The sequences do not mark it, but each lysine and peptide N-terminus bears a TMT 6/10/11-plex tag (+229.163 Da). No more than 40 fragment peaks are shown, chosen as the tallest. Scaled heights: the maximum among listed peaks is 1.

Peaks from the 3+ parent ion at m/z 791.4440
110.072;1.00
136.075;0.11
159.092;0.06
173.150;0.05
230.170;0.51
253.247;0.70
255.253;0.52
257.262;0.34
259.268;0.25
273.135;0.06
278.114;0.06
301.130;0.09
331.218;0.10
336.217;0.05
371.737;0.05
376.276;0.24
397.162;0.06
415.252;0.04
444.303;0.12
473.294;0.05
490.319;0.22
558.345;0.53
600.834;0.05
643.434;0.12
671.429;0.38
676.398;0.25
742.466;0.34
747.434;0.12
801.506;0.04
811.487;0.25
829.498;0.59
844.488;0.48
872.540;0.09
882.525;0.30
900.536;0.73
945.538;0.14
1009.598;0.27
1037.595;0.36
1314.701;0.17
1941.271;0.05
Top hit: TLNIASAHYNITPAWNK - 0.99
Chemical formula: C103[13C]8H172N26[15N]2O29
Monoisotopic mass: 2371.3054 Da
Precursor error: +2.0 ppm
Intensity explained: 79%
Cleavages seen: 16 of 16
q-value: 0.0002
Taxon: Pisum sativum
Precursor neutral mass: 2371.310 Da
Fragment assignments: 110.072 (immonium H); 136.075 (immonium Y); 159.092 (immonium W); 230.170 (whole tag); 273.135 (int HY-CO); 278.114 (int YN); 301.130 (int HY); 331.218 (b1); 376.276 (y1); 444.303 (b2); 473.294 (y2-NH3); 490.319 (y2); 558.345 (b3); 600.834 (b9++); 643.434 (a4); 671.429 (b4); 676.398 (y3); 742.466 (b5); 747.434 (y4); 801.506 (a6); 811.487 (b6-H2O); 829.498 (b6); 844.488 (y5); 872.540 (a7); 882.525 (b7-H2O); 900.536 (b7); 945.538 (y6); 1009.598 (a8); 1037.595 (b8); 1314.701 (b10)

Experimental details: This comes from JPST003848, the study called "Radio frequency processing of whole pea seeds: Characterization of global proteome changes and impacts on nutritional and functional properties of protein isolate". Source species: Lathyrus oleraceus subsp. oleraceus. Recorded for this sample: material: seed protein isolate. The digest was prepared with trypsin. The peptides were measured on Q Exactive.